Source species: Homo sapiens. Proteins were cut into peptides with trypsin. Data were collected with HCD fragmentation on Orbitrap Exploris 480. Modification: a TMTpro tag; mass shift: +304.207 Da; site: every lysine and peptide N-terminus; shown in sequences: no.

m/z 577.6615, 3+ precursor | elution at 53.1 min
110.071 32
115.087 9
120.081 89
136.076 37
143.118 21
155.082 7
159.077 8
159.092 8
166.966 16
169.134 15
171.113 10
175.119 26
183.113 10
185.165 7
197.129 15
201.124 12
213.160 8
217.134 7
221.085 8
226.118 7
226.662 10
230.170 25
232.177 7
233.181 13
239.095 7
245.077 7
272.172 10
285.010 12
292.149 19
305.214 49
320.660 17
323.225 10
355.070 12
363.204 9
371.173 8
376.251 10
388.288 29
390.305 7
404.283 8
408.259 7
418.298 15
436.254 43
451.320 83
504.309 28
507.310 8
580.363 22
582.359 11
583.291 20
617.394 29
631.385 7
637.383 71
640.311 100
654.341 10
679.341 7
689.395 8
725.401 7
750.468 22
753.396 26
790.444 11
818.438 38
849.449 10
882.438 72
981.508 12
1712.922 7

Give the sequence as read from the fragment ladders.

The uncharged mass of the precursor at m/z 577.6615 (3+) is 1729.963 Da.

Reading from the C-terminal end, the y series starts at water plus a proton (19.018):
y1 451.320: +432.302 = K(+304.21)
y2 580.363: +129.043 = E
y3 637.383: +57.020 = G
y4 750.468: +113.085 = L/I
Beyond the last y ion, up to the whole peptide (MH+): 980.50 = unidentified residues

The b ions, taken from the N-terminus, build up from a proton (1.007):
b1 436.254: +435.247 = M with the terminal +304.21
b2 583.291: +147.037 = M(+15.99)
b3 640.311: +57.020 = G
b4 753.396: +113.085 = L/I
b5 882.438: +129.042 = E
b6 981.508: +99.070 = V

This spectrum was matched to MM(ox)GLEVLGEK, which has a computed mass of 1729.960 Da. The mass differences alone cannot distinguish L from I.

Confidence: confident, 98%
What each peak is:
| m/z | ion |
|---|---|
| 305.21 | tag ion |
| 408.26 | a1 |
| 436.25 | b1 |
| 451.32 | y1 |
| 580.36 | y2 |
| 583.29 | b2 |
| 637.38 | y3 |
| 640.31 | b3 |
| 689.40 | b4-CH4SO |
| 725.40 | a4 |
| 750.47 | y4 |
| 753.40 | b4 |
| 818.44 | b5-CH4SO |
| 882.44 | b5 |
| 981.51 | b6 |